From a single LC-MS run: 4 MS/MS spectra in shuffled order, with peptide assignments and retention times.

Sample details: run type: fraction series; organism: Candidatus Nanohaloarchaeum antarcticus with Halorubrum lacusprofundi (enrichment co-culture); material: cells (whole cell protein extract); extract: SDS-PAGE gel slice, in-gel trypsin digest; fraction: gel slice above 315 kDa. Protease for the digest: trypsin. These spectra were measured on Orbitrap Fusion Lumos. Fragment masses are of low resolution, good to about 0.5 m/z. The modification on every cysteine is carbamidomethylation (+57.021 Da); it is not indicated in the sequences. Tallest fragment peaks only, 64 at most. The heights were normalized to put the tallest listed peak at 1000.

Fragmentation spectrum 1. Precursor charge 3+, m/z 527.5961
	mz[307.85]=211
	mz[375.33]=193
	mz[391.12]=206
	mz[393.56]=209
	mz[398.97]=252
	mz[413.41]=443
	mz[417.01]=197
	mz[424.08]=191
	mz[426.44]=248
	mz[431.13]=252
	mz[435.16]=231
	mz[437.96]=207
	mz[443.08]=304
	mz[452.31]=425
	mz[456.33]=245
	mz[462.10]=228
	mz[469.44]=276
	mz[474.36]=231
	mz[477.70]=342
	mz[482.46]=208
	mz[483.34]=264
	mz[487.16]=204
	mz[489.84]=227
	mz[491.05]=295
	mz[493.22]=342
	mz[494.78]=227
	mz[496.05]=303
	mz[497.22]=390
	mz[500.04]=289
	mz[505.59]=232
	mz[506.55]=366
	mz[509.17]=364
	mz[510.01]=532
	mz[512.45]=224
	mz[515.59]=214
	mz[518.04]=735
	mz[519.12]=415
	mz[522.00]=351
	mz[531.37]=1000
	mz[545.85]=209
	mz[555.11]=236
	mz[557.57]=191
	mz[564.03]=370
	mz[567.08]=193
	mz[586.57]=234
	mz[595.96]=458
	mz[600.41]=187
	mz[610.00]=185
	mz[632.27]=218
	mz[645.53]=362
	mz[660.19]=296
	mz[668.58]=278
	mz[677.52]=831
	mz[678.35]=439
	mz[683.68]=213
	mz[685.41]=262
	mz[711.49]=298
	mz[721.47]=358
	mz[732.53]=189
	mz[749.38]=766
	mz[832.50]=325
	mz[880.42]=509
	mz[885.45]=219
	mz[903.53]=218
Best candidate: VKYPGSAEAM[Oxidation]GEAVR [very strong, 99%]
Peak annotations:
	mz[307.85]=211 "unknown"
	mz[375.33]=193 "y7++"
	mz[391.12]=206 "unknown"
	mz[393.56]=209 "unknown"
	mz[398.97]=252 "unknown"
	mz[413.41]=443 "unknown"
	mz[417.01]=197 "b8++"
	mz[424.08]=191 "unknown"
	mz[426.44]=248 "unknown"
	mz[431.13]=252 "unknown"
	mz[435.16]=231 "unknown"
	mz[437.96]=207 "unknown"
	mz[443.08]=304 "unknown"
	mz[452.31]=425 "b9++"
	mz[456.33]=245 "y4-H2O"
	mz[462.10]=228 "unknown"
	mz[469.44]=276 "unknown"
	mz[474.36]=231 "y4"
	mz[477.70]=342 "unknown"
	mz[482.46]=208 "unknown"
	mz[483.34]=264 "unknown"
	mz[487.16]=204 "unknown"
	mz[489.84]=227 "unknown"
	mz[491.05]=295 "unknown"
	mz[493.22]=342 "unknown"
	mz[494.78]=227 "unknown"
	mz[496.05]=303 "unknown"
	mz[497.22]=390 "unknown"
	mz[500.04]=289 "unknown"
	mz[505.59]=232 "unknown"
	mz[506.55]=366 "unknown"
	mz[509.17]=364 "unknown"
	mz[510.01]=532 "unknown"
	mz[512.45]=224 "unknown"
	mz[515.59]=214 "unknown"
	mz[518.04]=735 "unknown"
	mz[519.12]=415 "unknown"
	mz[522.00]=351 "precursor-H2O+++"
	mz[531.37]=1000 "y5"
	mz[545.85]=209 "unknown"
	mz[555.11]=236 "unknown"
	mz[557.57]=191 "unknown"
	mz[564.03]=370 "unknown"
	mz[567.08]=193 "unknown"
	mz[586.57]=234 "unknown"
	mz[595.96]=458 "y12++"
	mz[600.41]=187 "unknown"
	mz[610.00]=185 "unknown"
	mz[632.27]=218 "b6"
	mz[645.53]=362 "unknown"
	mz[660.19]=296 "unknown"
	mz[668.58]=278 "unknown"
	mz[677.52]=831 "y13++"
	mz[678.35]=439 "unknown"
	mz[683.68]=213 "unknown"
	mz[685.41]=262 "unknown"
	mz[711.49]=298 "unknown"
	mz[721.47]=358 "unknown"
	mz[732.53]=189 "unknown"
	mz[749.38]=766 "y7"
	mz[832.50]=325 "b8"
	mz[880.42]=509 "unknown"
	mz[885.45]=219 "unknown"
	mz[903.53]=218 "b9"
Recorded at 23.8 min

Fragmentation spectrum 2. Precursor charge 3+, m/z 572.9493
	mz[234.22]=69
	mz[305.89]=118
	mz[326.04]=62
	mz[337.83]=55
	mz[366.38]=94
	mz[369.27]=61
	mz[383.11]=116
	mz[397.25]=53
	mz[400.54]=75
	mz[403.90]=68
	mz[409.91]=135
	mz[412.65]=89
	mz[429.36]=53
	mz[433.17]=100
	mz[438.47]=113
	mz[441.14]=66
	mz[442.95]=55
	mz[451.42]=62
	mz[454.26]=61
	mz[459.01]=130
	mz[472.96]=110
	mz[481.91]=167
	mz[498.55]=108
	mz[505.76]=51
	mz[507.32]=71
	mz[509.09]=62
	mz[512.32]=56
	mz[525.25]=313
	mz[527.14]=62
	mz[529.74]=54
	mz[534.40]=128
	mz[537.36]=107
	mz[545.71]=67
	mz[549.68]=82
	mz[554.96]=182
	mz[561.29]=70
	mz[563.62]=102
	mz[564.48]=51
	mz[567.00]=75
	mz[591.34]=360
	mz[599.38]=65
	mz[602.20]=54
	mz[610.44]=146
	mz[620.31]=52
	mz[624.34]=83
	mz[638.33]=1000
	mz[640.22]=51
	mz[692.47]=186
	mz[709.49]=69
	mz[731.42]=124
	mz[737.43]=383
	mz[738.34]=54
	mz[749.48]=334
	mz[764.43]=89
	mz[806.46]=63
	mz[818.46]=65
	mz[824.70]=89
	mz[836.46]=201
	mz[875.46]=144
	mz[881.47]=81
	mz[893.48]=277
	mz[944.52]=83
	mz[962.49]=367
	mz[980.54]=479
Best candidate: MGHAGAIVSGSGTGTAQSK [very strong, 99%]
Peak annotations:
	mz[234.22]=69 "y2"
	mz[305.89]=118 "unknown"
	mz[326.04]=62 "b3"
	mz[337.83]=55 "unknown"
	mz[366.38]=94 "unknown"
	mz[369.27]=61 "unknown"
	mz[383.11]=116 "unknown"
	mz[397.25]=53 "b4"
	mz[400.54]=75 "unknown"
	mz[403.90]=68 "unknown"
	mz[409.91]=135 "y9-H2O++"
	mz[412.65]=89 "b9++"
	mz[429.36]=53 "unknown"
	mz[433.17]=100 "y4"
	mz[438.47]=113 "y10-H2O++"
	mz[441.14]=66 "unknown"
	mz[442.95]=55 "unknown"
	mz[451.42]=62 "unknown"
	mz[454.26]=61 "b5"
	mz[459.01]=130 "unknown"
	mz[472.96]=110 "unknown"
	mz[481.91]=167 "y11-H2O++"
	mz[498.55]=108 "unknown"
	mz[505.76]=51 "unknown"
	mz[507.32]=71 "b6-H2O"
	mz[509.09]=62 "unknown"
	mz[512.32]=56 "unknown"
	mz[525.25]=313 "b6"
	mz[527.14]=62 "unknown"
	mz[529.74]=54 "unknown"
	mz[534.40]=128 "y5"
	mz[537.36]=107 "unknown"
	mz[545.71]=67 "unknown"
	mz[549.68]=82 "unknown"
	mz[554.96]=182 "b13-H2O++"
	mz[561.29]=70 "unknown"
	mz[563.62]=102 "unknown"
	mz[564.48]=51 "unknown"
	mz[567.00]=75 "unknown"
	mz[591.34]=360 "y6"
	mz[599.38]=65 "unknown"
	mz[602.20]=54 "unknown"
	mz[610.44]=146 "unknown"
	mz[620.31]=52 "b7-H2O"
	mz[624.34]=83 "unknown"
	mz[638.33]=1000 "b7"
	mz[640.22]=51 "unknown"
	mz[692.47]=186 "y7"
	mz[709.49]=69 "unknown"
	mz[731.42]=124 "y8-H2O"
	mz[737.43]=383 "b8"
	mz[738.34]=54 "b8 M+1"
	mz[749.48]=334 "y8"
	mz[764.43]=89 "unknown"
	mz[806.46]=63 "b9-H2O"
	mz[818.46]=65 "y9-H2O"
	mz[824.70]=89 "unknown"
	mz[836.46]=201 "y9"
	mz[875.46]=144 "y10-H2O"
	mz[881.47]=81 "b10"
	mz[893.48]=277 "y10"
	mz[944.52]=83 "unknown"
	mz[962.49]=367 "unknown"
	mz[980.54]=479 "y11"
Recorded at 22.3 min

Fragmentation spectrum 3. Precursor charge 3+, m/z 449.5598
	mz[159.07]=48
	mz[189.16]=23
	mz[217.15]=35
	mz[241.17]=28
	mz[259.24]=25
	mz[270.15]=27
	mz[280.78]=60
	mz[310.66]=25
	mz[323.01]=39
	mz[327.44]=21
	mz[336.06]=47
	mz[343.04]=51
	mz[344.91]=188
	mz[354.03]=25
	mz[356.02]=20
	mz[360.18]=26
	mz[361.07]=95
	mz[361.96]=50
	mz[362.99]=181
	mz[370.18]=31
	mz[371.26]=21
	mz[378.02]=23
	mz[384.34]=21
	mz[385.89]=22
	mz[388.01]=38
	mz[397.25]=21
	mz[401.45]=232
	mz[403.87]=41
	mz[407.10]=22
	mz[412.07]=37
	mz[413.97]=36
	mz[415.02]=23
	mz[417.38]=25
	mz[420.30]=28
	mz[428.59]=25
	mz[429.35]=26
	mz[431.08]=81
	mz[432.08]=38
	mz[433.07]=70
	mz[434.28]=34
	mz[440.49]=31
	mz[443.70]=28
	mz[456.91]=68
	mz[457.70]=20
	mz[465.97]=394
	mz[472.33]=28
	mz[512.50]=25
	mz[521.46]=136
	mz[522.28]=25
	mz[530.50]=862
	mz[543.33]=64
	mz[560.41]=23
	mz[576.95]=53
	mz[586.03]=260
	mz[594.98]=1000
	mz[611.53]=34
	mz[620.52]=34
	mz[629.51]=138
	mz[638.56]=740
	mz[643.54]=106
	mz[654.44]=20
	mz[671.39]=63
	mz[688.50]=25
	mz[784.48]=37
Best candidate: ASEEEIQATRGR [very strong, 99%]
Peak annotations:
	mz[159.07]=48 "b2"
	mz[189.16]=23 "unknown"
	mz[217.15]=35 "unknown"
	mz[241.17]=28 "unknown"
	mz[259.24]=25 "unknown"
	mz[270.15]=27 "unknown"
	mz[280.78]=60 "unknown"
	mz[310.66]=25 "unknown"
	mz[323.01]=39 "unknown"
	mz[327.44]=21 "unknown"
	mz[336.06]=47 "unknown"
	mz[343.04]=51 "unknown"
	mz[344.91]=188 "y6++"
	mz[354.03]=25 "unknown"
	mz[356.02]=20 "unknown"
	mz[360.18]=26 "unknown"
	mz[361.07]=95 "unknown"
	mz[361.96]=50 "unknown"
	mz[362.99]=181 "unknown"
	mz[370.18]=31 "unknown"
	mz[371.26]=21 "unknown"
	mz[378.02]=23 "unknown"
	mz[384.34]=21 "unknown"
	mz[385.89]=22 "unknown"
	mz[388.01]=38 "unknown"
	mz[397.25]=21 "unknown"
	mz[401.45]=232 "y7++"
	mz[403.87]=41 "unknown"
	mz[407.10]=22 "unknown"
	mz[412.07]=37 "unknown"
	mz[413.97]=36 "unknown"
	mz[415.02]=23 "unknown"
	mz[417.38]=25 "unknown"
	mz[420.30]=28 "unknown"
	mz[428.59]=25 "unknown"
	mz[429.35]=26 "unknown"
	mz[431.08]=81 "unknown"
	mz[432.08]=38 "unknown"
	mz[433.07]=70 "unknown"
	mz[434.28]=34 "unknown"
	mz[440.49]=31 "unknown"
	mz[443.70]=28 "unknown"
	mz[456.91]=68 "unknown"
	mz[457.70]=20 "unknown"
	mz[465.97]=394 "y8++"
	mz[472.33]=28 "unknown"
	mz[512.50]=25 "unknown"
	mz[521.46]=136 "y9-H2O++"
	mz[522.28]=25 "unknown"
	mz[530.50]=862 "y9++"
	mz[543.33]=64 "unknown"
	mz[560.41]=23 "y5"
	mz[576.95]=53 "unknown"
	mz[586.03]=260 "y10-H2O++"
	mz[594.98]=1000 "y10++"
	mz[611.53]=34 "unknown"
	mz[620.52]=34 "unknown"
	mz[629.51]=138 "y11-H2O++"
	mz[638.56]=740 "y11++"
	mz[643.54]=106 "unknown"
	mz[654.44]=20 "unknown"
	mz[671.39]=63 "unknown"
	mz[688.50]=25 "y6"
	mz[784.48]=37 "unknown"
Recorded at 21.1 min

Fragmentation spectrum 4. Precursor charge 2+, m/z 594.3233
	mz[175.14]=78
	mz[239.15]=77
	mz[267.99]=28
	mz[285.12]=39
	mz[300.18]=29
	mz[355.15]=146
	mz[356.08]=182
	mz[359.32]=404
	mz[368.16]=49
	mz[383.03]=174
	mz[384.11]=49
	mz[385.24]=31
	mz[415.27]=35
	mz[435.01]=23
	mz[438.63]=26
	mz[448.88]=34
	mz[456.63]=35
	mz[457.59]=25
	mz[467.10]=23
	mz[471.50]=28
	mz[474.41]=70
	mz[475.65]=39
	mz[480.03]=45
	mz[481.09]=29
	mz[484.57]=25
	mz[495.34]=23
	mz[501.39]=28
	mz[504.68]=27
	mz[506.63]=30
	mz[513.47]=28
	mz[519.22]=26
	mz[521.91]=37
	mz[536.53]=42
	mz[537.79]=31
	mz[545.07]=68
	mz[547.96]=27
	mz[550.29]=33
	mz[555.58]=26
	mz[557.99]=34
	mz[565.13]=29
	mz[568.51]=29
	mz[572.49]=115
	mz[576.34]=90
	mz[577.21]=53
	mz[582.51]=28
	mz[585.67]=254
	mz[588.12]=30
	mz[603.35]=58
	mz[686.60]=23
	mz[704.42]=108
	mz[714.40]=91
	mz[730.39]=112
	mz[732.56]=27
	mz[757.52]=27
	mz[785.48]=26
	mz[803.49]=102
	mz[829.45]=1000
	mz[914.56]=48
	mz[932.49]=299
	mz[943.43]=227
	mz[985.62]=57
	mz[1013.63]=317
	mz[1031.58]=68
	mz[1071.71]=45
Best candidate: VREVTEDIAR [very strong, 99%]
Peak annotations:
	mz[175.14]=78 "y1"
	mz[239.15]=77 "b2-NH3"
	mz[267.99]=28 "unknown"
	mz[285.12]=39 "unknown"
	mz[300.18]=29 "unknown"
	mz[355.15]=146 "unknown"
	mz[356.08]=182 "unknown"
	mz[359.32]=404 "y3"
	mz[368.16]=49 "b3-NH3"
	mz[383.03]=174 "unknown"
	mz[384.11]=49 "unknown"
	mz[385.24]=31 "unknown"
	mz[415.27]=35 "unknown"
	mz[435.01]=23 "unknown"
	mz[438.63]=26 "unknown"
	mz[448.88]=34 "unknown"
	mz[456.63]=35 "unknown"
	mz[457.59]=25 "unknown"
	mz[467.10]=23 "unknown"
	mz[471.50]=28 "unknown"
	mz[474.41]=70 "y4"
	mz[475.65]=39 "unknown"
	mz[480.03]=45 "unknown"
	mz[481.09]=29 "unknown"
	mz[484.57]=25 "unknown"
	mz[495.34]=23 "unknown"
	mz[501.39]=28 "unknown"
	mz[504.68]=27 "unknown"
	mz[506.63]=30 "unknown"
	mz[513.47]=28 "unknown"
	mz[519.22]=26 "unknown"
	mz[521.91]=37 "unknown"
	mz[536.53]=42 "unknown"
	mz[537.79]=31 "unknown"
	mz[545.07]=68 "unknown"
	mz[547.96]=27 "unknown"
	mz[550.29]=33 "unknown"
	mz[555.58]=26 "unknown"
	mz[557.99]=34 "unknown"
	mz[565.13]=29 "unknown"
	mz[568.51]=29 "unknown"
	mz[572.49]=115 "unknown"
	mz[576.34]=90 "unknown"
	mz[577.21]=53 "unknown"
	mz[582.51]=28 "unknown"
	mz[585.67]=254 "precursor-H2O++"
	mz[588.12]=30 "unknown"
	mz[603.35]=58 "y5"
	mz[686.60]=23 "unknown"
	mz[704.42]=108 "y6"
	mz[714.40]=91 "b6"
	mz[730.39]=112 "unknown"
	mz[732.56]=27 "unknown"
	mz[757.52]=27 "unknown"
	mz[785.48]=26 "y7-H2O"
	mz[803.49]=102 "y7"
	mz[829.45]=1000 "b7"
	mz[914.56]=48 "unknown"
	mz[932.49]=299 "y8"
	mz[943.43]=227 "unknown"
	mz[985.62]=57 "a9"
	mz[1013.63]=317 "b9"
	mz[1031.58]=68 "unknown"
	mz[1071.71]=45 "unknown"
Recorded at 23.5 min